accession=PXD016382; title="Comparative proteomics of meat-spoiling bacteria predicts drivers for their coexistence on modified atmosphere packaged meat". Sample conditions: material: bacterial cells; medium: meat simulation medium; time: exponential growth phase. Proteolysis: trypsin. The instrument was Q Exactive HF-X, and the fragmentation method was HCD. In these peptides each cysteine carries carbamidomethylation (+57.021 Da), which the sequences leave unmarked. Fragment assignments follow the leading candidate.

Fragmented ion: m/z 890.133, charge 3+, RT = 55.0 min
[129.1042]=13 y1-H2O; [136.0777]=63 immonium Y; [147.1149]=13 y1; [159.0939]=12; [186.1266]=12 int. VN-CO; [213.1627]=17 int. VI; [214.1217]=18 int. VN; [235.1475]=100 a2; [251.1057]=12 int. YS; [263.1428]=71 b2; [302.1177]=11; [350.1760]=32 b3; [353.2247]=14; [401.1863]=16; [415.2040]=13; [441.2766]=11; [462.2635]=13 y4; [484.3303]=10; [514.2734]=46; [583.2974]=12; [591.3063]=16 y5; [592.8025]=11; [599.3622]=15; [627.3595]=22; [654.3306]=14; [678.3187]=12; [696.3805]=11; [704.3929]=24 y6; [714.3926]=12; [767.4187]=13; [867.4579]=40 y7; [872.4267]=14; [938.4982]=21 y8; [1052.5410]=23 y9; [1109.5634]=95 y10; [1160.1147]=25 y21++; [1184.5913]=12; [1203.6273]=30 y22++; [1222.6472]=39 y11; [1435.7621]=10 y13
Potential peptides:
- VYSPTDEDKVVNVIGNAYLEDTVK	firm
Modifications: none; Species: Brochothrix thermosphacta